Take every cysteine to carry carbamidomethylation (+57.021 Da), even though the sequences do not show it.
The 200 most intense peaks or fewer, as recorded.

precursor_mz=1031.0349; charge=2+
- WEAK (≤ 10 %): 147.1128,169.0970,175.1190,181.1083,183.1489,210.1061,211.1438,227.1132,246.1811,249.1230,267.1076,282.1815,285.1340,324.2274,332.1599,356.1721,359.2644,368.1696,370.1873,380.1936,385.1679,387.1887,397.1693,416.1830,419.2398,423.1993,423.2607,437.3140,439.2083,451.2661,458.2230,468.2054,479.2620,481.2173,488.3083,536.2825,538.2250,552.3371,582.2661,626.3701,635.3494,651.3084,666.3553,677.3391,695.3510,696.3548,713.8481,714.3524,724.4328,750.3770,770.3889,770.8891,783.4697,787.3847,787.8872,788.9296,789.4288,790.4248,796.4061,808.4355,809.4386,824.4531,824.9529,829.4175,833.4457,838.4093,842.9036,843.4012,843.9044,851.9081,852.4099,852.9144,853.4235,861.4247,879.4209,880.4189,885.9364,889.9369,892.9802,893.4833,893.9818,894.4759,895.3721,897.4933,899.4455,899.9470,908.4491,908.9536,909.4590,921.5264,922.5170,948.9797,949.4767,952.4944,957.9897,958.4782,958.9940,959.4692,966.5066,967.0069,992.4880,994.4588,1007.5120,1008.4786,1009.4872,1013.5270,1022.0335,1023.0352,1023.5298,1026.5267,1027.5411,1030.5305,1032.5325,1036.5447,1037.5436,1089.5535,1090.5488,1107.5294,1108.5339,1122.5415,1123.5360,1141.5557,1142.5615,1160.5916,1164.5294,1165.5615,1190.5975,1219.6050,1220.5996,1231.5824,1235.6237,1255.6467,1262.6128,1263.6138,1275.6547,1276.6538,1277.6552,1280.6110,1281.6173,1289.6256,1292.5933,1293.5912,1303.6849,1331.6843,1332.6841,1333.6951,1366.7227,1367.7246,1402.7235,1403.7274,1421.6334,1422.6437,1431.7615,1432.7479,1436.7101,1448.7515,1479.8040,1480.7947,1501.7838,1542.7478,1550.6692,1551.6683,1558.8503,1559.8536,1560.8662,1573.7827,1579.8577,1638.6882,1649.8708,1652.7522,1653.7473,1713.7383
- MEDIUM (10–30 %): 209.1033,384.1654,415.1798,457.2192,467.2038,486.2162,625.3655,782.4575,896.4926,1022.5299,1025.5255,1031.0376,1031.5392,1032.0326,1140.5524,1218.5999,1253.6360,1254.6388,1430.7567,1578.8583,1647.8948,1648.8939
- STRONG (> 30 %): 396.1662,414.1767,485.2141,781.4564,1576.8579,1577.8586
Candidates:
#1 EFHAPLIIDEN(+0.98)GVHELVK - 99%
Molecular formula: C94H145N23O29
Matched intensity: 77%
From protein: UDP-N-acetylhexosamine pyrophosphorylase (UAP1, Q16222)
Protein positions: 502-519
Precursor neutral mass: 2060.055 Da
Order not fixed by the main ion series: E10-N11
Annotated peaks: y1 (147.1128); int(AP) (169.0970); int(HA-CO) (181.1083); int(PL-CO) (183.1489); int(HA) (209.1033); int(HA) M+1 (210.1061); int(PL) (211.1438); y2 (246.1811); a2 (249.1230); int(HE) (267.1076); int(APL) (282.1815); int(FH) (285.1340); int(PLI) (324.2274); int(FHA) (356.1721); y3 (359.2644); int(HEL) (380.1936); b3-H2O (396.1662); b3-H2O M+1 (397.1693); b3 (414.1767); b3 M+1 (415.1798); b3 M+2 (416.1830); int(HAPL) (419.2398); int(GVHE) (423.1993); int(PLII) (437.3140); a4 (457.2192); a4 M+1 (458.2230); b4-H2O (467.2038); b4-H2O M+1 (468.2054); int(VHEL) (479.2620); b4 (485.2141); b4 M+1 (486.2162); y4 (488.3083); int(PLIID) (552.3371); b5 (582.2661); y5 (625.3655); y5 M+1 (626.3701); b6-H2O (677.3391); b6 (695.3510); b6 M+1 (696.3548); y6 (724.4328); y7 (781.4564); y7 M+1 (782.4575); b14^2+ (787.3847); b14^2+ M+1 (787.8872); y14^2+ (788.9296); y14^2+ M+1 (789.4288); b7 (808.4355); b7 M+1 (809.4386); y15^2+ (824.4531); y15^2+ M+1 (824.9529); b15-H2O^2+ (842.9036); b15-NH3^2+ (843.4012); b15-NH3^2+ M+1 (843.9044); b15^2+ (851.9081); b15^2+ M+1 (852.4099); b15^2+ M+2 (852.9144); b15^2+ M+3 (853.4235); y16^2+ (892.9802); y16^2+ M+1 (893.4833); y16^2+ M+2 (893.9818); y16^2+ M+3 (894.4759); b16-H2O^2+ (899.4455); b16-H2O^2+ M+1 (899.9470); b16^2+ (908.4491); b16^2+ M+1 (908.9536); b16^2+ M+2 (909.4590); b8 (921.5264); b17-H2O^2+ (948.9797); b17-NH3^2+ (949.4767); b17^2+ (957.9897); y17^2+ (966.5066); y17^2+ M+1 (967.0069); y9-H2O (1007.5120); prec-H2O^2+ (1022.0335); prec-H2O^2+ M+1 (1022.5299); prec-H2O^2+ M+2 (1023.0352); prec-H2O^2+ M+3 (1023.5298); y9 (1025.5255); y9 M+1 (1026.5267); prec^2+ (1031.0376); prec^2+ M+1 (1031.5392); prec^2+ M+2 (1032.0326); prec^2+ M+3 (1032.5325); b9 (1036.5447); b9 M+1 (1037.5436); y10-H2O (1122.5415); y10-H2O M+1 (1123.5360); y10 (1140.5524); y10 M+1 (1141.5557); y10 M+2 (1142.5615); y11-H2O (1235.6237); y11 (1253.6360); y11 M+1 (1254.6388); y11 M+2 (1255.6467); b11-H2O (1262.6128); b11-H2O M+1 (1263.6138); b11 (1280.6110); b11 M+1 (1281.6173); y12 (1366.7227); y12 M+1 (1367.7246); b13 (1436.7101); y13 (1479.8040); y13 M+1 (1480.7947); y14-H2O (1558.8503); y14-H2O M+1 (1559.8536); y14-H2O M+2 (1560.8662); y14 (1576.8579); y14 M+1 (1577.8586); y14 M+2 (1578.8583); y14 M+3 (1579.8577); y15 (1647.8948); y15 M+1 (1648.8939)

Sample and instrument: Biological source: Homo sapiens. Sample conditions: run type: fraction series; strain: Hep3B; material: cells; health: hepatocellular carcinoma; method: Q Exactive, data-dependent LC-MS/MS; fraction: fraction 3. Fragmentation by HCD.